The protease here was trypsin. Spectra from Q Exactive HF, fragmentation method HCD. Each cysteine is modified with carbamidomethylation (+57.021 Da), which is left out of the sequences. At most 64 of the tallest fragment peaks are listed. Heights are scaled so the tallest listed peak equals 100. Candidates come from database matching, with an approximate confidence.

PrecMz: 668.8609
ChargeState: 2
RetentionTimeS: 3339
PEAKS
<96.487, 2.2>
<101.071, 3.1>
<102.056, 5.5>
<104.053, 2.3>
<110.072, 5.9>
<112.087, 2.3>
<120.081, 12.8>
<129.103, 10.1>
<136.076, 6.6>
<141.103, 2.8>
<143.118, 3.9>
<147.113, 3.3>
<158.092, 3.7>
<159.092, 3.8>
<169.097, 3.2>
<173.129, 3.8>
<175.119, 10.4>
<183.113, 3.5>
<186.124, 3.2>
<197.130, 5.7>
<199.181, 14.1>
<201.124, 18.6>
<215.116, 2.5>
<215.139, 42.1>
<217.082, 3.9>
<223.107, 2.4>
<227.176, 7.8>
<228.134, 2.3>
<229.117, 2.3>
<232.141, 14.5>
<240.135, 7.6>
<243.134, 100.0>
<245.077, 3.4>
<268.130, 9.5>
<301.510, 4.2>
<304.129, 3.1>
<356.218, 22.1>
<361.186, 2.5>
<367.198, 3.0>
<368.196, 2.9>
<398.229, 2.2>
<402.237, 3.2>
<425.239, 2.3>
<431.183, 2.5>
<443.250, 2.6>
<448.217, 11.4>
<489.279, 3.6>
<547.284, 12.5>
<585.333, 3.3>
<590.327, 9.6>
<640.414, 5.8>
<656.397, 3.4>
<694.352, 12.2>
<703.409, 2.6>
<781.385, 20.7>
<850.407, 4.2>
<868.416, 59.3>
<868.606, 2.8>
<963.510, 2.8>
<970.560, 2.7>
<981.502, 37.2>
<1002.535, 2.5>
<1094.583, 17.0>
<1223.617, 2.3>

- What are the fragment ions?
  y_1 at 175.12, y_2 at 232.14, y_3 at 361.19, y_4 at 448.22, y_5 at 547.28, y_6 at 694.35, y_7 at 781.39, y_8 at 868.42, y_9 at 981.50, y_10 at 1094.58, b_2 at 243.13, b_3 at 356.22, y_1-NH3 at 158.09, y_2-NH3 at 215.12, y_8-H2O at 850.41, a_2 at 215.14, int LS-CO at 173.13, int LS-H2O at 183.11, int IL-CO at 199.18, int LS at 201.12, int SE at 217.08, int IL at 227.18, int EILS at 443.25, Imm-E at 102.06, Imm-R-NH3 at 112.09, Imm-F at 120.08

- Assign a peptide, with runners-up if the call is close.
    LEILSSFVSEGR (0.99)

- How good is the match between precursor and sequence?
  A theoretical m/z of 668.8590 puts the error at +2.9 ppm.

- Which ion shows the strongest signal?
  mz=243.134; ion=b_2; description=the first 2 residues (LE), charge 1+